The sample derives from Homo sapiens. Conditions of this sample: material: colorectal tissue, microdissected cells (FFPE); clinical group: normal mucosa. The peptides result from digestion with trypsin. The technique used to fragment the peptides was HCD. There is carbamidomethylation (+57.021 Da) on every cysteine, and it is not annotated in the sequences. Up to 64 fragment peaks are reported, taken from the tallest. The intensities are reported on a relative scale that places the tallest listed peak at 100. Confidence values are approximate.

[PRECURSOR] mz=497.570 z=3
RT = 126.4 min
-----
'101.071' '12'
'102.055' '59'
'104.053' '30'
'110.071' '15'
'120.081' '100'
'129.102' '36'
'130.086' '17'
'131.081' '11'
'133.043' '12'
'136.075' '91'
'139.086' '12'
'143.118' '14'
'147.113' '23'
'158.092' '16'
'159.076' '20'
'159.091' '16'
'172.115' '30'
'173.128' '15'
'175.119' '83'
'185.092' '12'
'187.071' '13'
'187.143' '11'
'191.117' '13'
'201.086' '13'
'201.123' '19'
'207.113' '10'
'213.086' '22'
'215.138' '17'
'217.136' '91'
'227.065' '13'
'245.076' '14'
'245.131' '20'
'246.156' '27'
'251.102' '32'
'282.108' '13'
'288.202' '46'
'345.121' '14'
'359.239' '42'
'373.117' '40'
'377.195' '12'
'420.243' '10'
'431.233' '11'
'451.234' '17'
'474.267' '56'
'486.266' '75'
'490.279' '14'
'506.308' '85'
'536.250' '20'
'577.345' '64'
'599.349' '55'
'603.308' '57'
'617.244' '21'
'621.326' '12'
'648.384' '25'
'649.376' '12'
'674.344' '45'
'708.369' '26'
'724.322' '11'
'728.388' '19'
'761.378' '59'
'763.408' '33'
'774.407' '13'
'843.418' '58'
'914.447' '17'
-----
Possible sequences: {"MLPDCLSAEGELR": 0.99}
Modified residues: only the fixed ones
Molecular formula: C61H103N17O22S2
Calculated mass: 1489.6905 Da
Explained intensity: 33%
Protein match: Mitochondrial coenzyme A diphosphatase NUDT8 (NUDT8, Q8WV74)
Location: 1-13
Species: Homo sapiens
Order not shown by the fragments: M1-L2, P3-C5, G10-E11
What each peak is: 102.055 (E immonium); 104.053 (M immonium); 133.043 (C(cam) immonium); 158.092 (y(1)-NH3); 175.119 (y(1)); 217.136 (a(2)); 245.131 (b(2)); 288.202 (y(2)); 373.117 (int PDC); 474.267 (y(4)); 603.308 (y(5)); 617.244 (b(5)); 674.344 (y(6)); 761.378 (y(7))